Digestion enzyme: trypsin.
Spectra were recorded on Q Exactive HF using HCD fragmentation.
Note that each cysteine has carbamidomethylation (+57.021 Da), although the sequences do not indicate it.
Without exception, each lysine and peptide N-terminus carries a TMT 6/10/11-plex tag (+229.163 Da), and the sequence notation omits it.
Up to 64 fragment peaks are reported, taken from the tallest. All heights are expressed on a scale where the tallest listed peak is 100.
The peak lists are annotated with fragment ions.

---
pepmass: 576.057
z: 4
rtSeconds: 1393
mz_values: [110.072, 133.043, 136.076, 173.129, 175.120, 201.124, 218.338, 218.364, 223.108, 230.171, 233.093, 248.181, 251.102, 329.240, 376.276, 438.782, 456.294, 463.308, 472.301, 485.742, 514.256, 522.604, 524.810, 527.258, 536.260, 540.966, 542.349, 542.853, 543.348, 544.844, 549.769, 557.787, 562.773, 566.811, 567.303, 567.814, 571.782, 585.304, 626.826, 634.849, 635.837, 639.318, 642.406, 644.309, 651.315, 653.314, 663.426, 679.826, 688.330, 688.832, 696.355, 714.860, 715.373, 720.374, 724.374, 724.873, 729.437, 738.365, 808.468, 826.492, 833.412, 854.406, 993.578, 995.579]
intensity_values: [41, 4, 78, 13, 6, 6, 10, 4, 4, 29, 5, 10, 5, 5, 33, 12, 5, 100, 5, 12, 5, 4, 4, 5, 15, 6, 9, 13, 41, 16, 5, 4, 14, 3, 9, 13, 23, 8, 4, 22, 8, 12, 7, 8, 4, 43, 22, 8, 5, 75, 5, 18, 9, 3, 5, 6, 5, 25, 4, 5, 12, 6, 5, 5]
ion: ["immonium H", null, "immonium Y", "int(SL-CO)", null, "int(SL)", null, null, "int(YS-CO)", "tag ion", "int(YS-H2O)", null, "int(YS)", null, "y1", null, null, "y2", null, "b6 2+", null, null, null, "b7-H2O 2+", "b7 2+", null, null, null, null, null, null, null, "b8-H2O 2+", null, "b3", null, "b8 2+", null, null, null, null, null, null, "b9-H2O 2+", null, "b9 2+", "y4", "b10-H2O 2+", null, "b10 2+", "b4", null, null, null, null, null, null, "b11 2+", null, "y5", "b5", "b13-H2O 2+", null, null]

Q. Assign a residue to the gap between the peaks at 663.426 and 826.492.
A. The peaks are 163.066 apart, matching tyrosine (Y) with residue mass 163.063.

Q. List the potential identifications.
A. HAEEHHTAYAVYSLSK [high]

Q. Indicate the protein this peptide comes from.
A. Murinoglobulin-1 (Mug1, Q03626), residues 439 to 454.

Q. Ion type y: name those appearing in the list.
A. y1, y2, y4 and y5.

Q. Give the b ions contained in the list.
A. b3, b4, b5, b6, b7, b8, b9, b10 and b11.

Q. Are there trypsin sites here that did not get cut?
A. No missed cleavages.